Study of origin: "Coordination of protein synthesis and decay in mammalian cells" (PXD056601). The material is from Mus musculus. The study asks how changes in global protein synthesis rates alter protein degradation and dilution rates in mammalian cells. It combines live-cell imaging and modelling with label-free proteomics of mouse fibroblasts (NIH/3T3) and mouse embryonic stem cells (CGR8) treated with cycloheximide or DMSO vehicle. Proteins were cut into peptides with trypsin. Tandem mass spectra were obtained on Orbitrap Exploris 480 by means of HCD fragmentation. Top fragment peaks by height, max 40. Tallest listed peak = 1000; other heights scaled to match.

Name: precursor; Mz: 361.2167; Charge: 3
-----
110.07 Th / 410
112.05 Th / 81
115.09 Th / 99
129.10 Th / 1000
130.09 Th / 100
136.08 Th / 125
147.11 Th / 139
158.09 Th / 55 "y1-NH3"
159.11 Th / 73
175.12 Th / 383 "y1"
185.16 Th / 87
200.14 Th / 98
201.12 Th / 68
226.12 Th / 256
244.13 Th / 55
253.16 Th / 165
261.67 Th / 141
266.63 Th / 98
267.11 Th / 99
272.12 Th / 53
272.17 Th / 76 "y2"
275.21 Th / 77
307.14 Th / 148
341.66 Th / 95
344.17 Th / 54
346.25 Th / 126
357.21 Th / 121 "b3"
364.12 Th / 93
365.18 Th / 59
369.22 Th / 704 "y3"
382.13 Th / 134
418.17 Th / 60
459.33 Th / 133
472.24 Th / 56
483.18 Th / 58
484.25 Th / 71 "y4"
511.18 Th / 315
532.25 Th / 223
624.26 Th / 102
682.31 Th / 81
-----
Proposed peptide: IKDIKDPPR
Posterior probability: 0.98
Modifications: none; Formula: C48H84N14O14; Calculated mass: 1080.6291 Da; Error: -0.8 ppm; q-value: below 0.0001; Protein match: Activating signal cointegrator 1 complex subunit 2 (Ascc2, Q91WR3); Order not fixed by the main ion series: I1-D3, I4-K5